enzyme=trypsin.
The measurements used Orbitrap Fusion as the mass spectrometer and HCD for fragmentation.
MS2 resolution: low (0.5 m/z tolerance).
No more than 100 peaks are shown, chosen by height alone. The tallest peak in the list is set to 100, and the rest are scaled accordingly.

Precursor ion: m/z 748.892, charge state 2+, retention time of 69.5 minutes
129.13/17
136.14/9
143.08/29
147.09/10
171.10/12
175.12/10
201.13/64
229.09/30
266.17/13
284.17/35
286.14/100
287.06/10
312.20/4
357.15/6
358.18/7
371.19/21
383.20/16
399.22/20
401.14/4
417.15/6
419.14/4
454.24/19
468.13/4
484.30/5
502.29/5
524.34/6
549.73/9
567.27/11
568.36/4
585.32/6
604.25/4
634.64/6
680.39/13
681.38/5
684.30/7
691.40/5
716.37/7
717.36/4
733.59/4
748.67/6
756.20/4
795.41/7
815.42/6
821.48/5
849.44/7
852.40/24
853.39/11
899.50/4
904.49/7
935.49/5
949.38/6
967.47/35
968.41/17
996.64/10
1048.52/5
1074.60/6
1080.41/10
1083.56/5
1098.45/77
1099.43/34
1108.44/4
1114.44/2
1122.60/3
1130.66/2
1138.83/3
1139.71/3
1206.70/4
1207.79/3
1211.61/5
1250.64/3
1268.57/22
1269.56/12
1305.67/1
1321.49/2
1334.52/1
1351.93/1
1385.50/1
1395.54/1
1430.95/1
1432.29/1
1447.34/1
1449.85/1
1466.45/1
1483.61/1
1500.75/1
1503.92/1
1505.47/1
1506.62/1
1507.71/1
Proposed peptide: DIGIMDGDLLAVHK
ID confidence: 0.99
Alternatives: -
PTMs: none
Chemical formula: C65H109N17O21S
Calculated mass: 1495.7705 Da
Matched intensity: 73%
Backbone bonds with an ion: 13 of 13
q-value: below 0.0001
Precursor neutral mass: 1495.769 Da
Peak assignments: 129.13 [y1-H2O]; 147.09 [y1]; 201.13 [a2]; 229.09 [b2]; 266.17 [y2-H2O]; 284.17 [y2]; 286.14 [b3]; 371.19 [a4]; 383.20 [y3]; 399.22 [b4]; 454.24 [y4]; 484.30 [y9++]; 502.29 [a5]; 549.73 [y10++]; 567.27 [y5]; 568.36 [y5 M+1]; 680.39 [y6]; 681.38 [y6 M+1]; 684.30 [b7-H2O]; 691.40 [y13++]; 795.41 [y7]; 852.40 [y8]; 853.39 [y8 M+1]; 949.38 [y9-H2O]; 967.47 [y9]; 968.41 [y9 M+1]; 1080.41 [y10-H2O]; 1098.45 [y10]; 1099.43 [y10 M+1]; 1114.44 [b11]; 1211.61 [y11]; 1250.64 [y12-H2O]; 1268.57 [y12]; 1269.56 [y12 M+1]